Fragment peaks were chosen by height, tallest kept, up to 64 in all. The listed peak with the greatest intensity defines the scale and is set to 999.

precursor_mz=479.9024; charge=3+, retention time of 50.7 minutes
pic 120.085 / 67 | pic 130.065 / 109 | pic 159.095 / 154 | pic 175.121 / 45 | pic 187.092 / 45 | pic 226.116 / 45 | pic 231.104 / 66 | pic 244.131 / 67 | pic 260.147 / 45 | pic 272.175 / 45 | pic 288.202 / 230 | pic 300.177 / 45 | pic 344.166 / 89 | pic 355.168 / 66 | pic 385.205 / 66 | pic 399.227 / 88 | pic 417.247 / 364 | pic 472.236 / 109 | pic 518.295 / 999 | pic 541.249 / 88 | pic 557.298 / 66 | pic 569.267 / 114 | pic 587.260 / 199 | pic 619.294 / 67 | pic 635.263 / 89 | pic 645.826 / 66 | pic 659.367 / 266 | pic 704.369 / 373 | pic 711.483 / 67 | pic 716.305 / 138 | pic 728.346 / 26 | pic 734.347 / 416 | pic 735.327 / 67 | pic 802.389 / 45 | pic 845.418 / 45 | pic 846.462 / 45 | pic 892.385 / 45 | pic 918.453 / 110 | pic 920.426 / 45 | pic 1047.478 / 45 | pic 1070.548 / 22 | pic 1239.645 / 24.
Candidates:
* DKEVDFWTELR (almost certain)
Mods: none
Formula: C65H96N16O21
Monoisotopic mass: 1436.6936 Da
Error: -5.7 ppm
Intensity explained: 66%
Measured neutral mass: 1436.685 Da
Order not shown by the fragments: D1-K2
Fragment matches: 175.12 -> y1, 187.09 -> b3^2, 226.12 -> b2-H2O, 244.13 -> b2, 288.20 -> y2, 344.17 -> y5-NH3^2, 355.17 -> b3-H2O, 399.23 -> y3-H2O, 417.25 -> y3, 472.24 -> b4, 518.30 -> y4, 569.27 -> b5-H2O, 587.26 -> b5, 704.37 -> y5, 716.31 -> b6-H2O, 734.35 -> b6, 920.43 -> b7

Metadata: Enzyme: trypsin.